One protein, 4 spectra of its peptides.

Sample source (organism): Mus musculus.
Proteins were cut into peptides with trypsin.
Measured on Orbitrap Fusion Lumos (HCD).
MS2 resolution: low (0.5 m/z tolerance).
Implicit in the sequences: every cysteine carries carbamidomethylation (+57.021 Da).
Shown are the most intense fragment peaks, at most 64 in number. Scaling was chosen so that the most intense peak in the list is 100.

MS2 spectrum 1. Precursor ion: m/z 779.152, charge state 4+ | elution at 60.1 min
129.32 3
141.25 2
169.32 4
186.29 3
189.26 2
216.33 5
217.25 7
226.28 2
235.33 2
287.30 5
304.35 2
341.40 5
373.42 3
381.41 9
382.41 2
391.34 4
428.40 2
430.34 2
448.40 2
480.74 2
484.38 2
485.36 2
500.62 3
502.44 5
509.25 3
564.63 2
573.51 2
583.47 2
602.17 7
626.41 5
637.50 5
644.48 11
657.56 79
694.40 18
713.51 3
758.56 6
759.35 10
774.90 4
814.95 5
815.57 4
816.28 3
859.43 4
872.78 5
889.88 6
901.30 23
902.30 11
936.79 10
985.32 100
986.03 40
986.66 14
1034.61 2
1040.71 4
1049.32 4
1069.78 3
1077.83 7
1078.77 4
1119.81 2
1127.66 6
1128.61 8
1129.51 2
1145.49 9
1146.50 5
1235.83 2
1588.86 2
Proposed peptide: TDSSGPVSQTGQPAGDLELAPSRLSPALPHK
Certainty: near certain
Identified fragments:
y1-H2O	129.32
a2	189.26
b2	217.25
b3	304.35
b4-H2O	373.42
y3	381.41
y3 isotope	382.41
b4	391.34
b5	448.40
y11++	602.17
b7-H2O	626.41
y12++	637.50
b7	644.48
y13++ or y20-NH3+++	694.40
y14++	758.56
p-H2O++++	774.90
b9	859.43
y16++	872.78
y17++	901.30
y18++	936.79
y19++	985.32
y21++	1077.83
b12-H2O	1127.66
b12	1145.49
b12 isotope	1146.50

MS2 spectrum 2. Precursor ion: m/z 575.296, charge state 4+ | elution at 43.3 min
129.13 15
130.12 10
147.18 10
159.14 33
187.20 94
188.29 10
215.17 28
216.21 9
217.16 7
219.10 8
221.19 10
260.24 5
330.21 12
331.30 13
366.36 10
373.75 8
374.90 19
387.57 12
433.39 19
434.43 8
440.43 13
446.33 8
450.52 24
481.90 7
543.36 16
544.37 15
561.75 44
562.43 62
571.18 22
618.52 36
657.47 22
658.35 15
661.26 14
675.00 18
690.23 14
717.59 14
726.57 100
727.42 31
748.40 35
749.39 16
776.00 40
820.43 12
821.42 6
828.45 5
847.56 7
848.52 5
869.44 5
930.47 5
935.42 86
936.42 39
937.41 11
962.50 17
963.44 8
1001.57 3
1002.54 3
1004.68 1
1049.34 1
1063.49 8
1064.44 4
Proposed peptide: TERHHLFSNITDVWEASKK
Certainty: near certain
Identified fragments:
y1-H2O	129.13
y1	147.18
imm W	159.14
b5++	331.30
y6++ or b9+++	374.90
y4	433.39
b11+++	446.33
y8++	481.90
b9++	561.75
y5	562.43
p-H2O++++	571.18
b10++	618.52
b5	661.26
y17+++	690.23
b12-H2O++	717.59
b12++	726.57
y6	748.40
y6 isotope	749.39
b13++	776.00
y7	847.56
y7 isotope	848.52
y8	962.50
y8 isotope	963.44
y9	1063.49
y9 isotope	1064.44

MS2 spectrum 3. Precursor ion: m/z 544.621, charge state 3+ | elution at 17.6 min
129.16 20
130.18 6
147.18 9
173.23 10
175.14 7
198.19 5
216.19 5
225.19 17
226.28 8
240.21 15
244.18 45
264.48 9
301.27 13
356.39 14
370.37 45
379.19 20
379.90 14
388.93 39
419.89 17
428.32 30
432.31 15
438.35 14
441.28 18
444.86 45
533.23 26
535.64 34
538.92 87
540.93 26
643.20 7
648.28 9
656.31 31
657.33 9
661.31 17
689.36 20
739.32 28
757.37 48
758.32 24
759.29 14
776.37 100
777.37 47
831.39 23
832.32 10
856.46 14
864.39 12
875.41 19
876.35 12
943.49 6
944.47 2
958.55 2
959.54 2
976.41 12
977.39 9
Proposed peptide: RNGLSQTVSQEERK
Certainty: near certain
Identified fragments:
a1 or y1-H2O	129.16
y1	147.18
b7-H2O++	370.37
b7++	379.19
y6++	388.93
b8-H2O++	419.89
y3	432.31
y7++	438.35
b4	441.28
p-H2O+++	538.92
b6	656.31
b6 isotope	657.33
y5	689.36
b7-H2O	739.32
b7	757.37
y6	776.37
y6 isotope	777.37
b8	856.46
y7	875.41
y7 isotope	876.35
b9	943.49
b9 isotope	944.47
y8	976.41
y8 isotope	977.39

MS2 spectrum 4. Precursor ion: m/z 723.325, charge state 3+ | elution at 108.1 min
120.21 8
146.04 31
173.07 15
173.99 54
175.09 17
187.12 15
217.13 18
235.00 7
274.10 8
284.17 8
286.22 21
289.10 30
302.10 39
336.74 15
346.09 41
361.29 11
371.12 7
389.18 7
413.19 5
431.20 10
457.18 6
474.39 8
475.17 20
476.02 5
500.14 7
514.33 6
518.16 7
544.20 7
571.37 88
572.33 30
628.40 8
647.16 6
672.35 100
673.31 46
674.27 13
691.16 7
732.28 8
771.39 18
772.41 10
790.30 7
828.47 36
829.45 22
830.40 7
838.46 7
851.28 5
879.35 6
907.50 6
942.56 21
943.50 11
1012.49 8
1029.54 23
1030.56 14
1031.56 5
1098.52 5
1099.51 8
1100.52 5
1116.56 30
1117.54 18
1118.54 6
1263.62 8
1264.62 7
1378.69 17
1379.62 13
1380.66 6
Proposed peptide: [+42.0106]-MDGESEVDFSSNGVTPLWR
Certainty: near certain
Identified fragments:
imm F	120.21
a1	146.04
b1	173.99
y1	175.09
y4++	286.22
b2	289.10
y5++	336.74
b3	346.09
y2	361.29
y3	474.39
b4	475.17
b4 isotope	476.02
b5-H2O	544.20
y4	571.37
y4 isotope	572.33
y5	672.35
y5 isotope	673.31
b6	691.16
y6	771.39
y6 isotope	772.41
b7	790.30
y7	828.47
y7 isotope	829.45
y15-H2O++	838.46
y8	942.56
y8 isotope	943.50
y9-NH3	1012.49
y9	1029.54
y9 isotope	1030.56
y10-H2O	1098.52
y10-NH3	1099.51
y10-NH3 isotope	1100.52
y10	1116.56
y10 isotope	1117.54
y11	1263.62
y11 isotope	1264.62
y12	1378.69
y12 isotope	1379.62

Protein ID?
Rho guanine nucleotide exchange factor 26 (Arhgef26, D3YYY8).

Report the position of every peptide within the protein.
MDGESEVDFSSNGVTPLWR (1-19), TDSSGPVSQTGQPAGDLELAPSRLSPALPHK (178-208), RNGLSQTVSQEERK (424-437), TERHHLFSNITDVWEASKK (476-494).

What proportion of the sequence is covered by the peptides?
10% coverage, from 83 of 869 residues.